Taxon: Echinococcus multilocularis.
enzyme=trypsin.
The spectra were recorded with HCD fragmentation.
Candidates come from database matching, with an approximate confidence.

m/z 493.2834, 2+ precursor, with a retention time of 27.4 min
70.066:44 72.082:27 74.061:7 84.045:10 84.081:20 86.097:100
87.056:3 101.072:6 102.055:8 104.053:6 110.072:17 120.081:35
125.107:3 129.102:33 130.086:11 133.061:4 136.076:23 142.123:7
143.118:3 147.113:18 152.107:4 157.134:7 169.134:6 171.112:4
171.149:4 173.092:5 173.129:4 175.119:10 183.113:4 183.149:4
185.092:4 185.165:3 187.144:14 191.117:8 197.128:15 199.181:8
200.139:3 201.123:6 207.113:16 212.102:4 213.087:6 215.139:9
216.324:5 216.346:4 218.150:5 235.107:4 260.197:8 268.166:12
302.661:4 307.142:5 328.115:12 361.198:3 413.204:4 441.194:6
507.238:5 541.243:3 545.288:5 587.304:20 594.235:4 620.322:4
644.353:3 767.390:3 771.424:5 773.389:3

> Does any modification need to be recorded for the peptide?
Nope.

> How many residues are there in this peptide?
Number of residues: 9.

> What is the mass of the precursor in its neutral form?
Multiplying (m/z − 1.00728) by 2 gives a neutral mass of 984.552 Da.

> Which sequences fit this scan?
1) LTALPDDLK (99%)

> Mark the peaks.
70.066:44 [P immonium] 72.082:27 [none] 74.061:7 [T immonium] 84.045:10 [none] 84.081:20 [K-NH3 immonium] 86.097:100 [L/I immonium]
87.056:3 [none] 101.072:6 [none] 102.055:8 [none] 104.053:6 [none] 110.072:17 [none] 120.081:35 [none]
125.107:3 [none] 129.102:33 [y1-H2O] 130.086:11 [y1-NH3] 133.061:4 [none] 136.076:23 [none] 142.123:7 [none]
143.118:3 [none] 147.113:18 [y1] 152.107:4 [none] 157.134:7 [none] 169.134:6 [none] 171.112:4 [none]
171.149:4 [none] 173.092:5 [none] 173.129:4 [none] 175.119:10 [none] 183.113:4 [none] 183.149:4 [none]
185.092:4 [none] 185.165:3 [none] 187.144:14 [a2] 191.117:8 [none] 197.128:15 [b2-H2O] 199.181:8 [none]
200.139:3 [none] 201.123:6 [none] 207.113:16 [none] 212.102:4 [none] 213.087:6 [none] 215.139:9 [b2]
216.324:5 [none] 216.346:4 [none] 218.150:5 [none] 235.107:4 [none] 260.197:8 [y2] 268.166:12 [b3-H2O]
302.661:4 [none] 307.142:5 [none] 328.115:12 [PDD internal] 361.198:3 [none] 413.204:4 [none] 441.194:6 [none]
507.238:5 [none] 541.243:3 [none] 545.288:5 [none] 587.304:20 [y5] 594.235:4 [none] 620.322:4 [none]
644.353:3 [none] 767.390:3 [none] 771.424:5 [y7] 773.389:3 [none]

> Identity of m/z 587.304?
The peak at m/z 587.304 comes from y5, that is, the last 5 residues (PDDLK), charge 1+.

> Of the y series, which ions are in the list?
y1, y2, y5 and y7.

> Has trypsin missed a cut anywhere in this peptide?
The peptide contains none.